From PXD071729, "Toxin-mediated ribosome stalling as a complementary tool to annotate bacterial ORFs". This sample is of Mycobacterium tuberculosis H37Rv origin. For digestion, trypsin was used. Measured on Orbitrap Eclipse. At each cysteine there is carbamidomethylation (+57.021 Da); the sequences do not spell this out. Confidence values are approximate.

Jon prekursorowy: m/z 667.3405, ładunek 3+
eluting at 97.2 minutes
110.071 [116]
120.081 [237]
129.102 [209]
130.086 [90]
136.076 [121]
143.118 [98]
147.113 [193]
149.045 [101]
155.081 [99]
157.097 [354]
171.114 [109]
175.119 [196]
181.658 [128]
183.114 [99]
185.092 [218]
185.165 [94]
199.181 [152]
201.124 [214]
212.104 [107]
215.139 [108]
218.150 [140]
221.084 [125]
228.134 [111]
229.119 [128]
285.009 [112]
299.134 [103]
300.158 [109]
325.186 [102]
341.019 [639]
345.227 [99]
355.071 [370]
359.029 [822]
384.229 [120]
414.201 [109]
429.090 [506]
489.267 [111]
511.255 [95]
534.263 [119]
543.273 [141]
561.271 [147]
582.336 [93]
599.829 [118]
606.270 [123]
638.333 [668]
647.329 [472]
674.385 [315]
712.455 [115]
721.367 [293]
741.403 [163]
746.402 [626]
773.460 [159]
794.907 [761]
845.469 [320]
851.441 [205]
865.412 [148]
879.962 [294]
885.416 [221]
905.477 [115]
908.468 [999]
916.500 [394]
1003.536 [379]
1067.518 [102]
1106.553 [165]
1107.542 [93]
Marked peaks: {"y1": 147.113, "y2": 218.150, "y5": 489.267, "y10^2+": 543.273, "y11^2+": 599.829, "y13^2+": 721.367, "y14^2+": 794.907, "y15^2+": 851.441, "y16^2+": 879.962, "y17^2+": 908.468, "y18^3+": 638.333, "b2": 185.092, "b4": 299.134, "y1-H2O": 129.102, "y1-NH3": 130.086, "y2-NH3": 201.124, "a2": 157.097, "int PGG": 212.104, "int GGI": 228.134, "int PGGI": 325.186, "immonium F": 120.081}
Rank 1: SPGGIFNELPRLDDEAAAK (secure)
Modified residues: none
Elemental formula: C87H138N24O30
Theoretical neutral mass: 1999.0011 Da
Backbone bonds with an ion: 11 of 18
Protein: Polyketide synthase Pks13 (pks13, I6X8D2)
Organism: Mycobacterium tuberculosis
Neutral mass: 1999.000 Da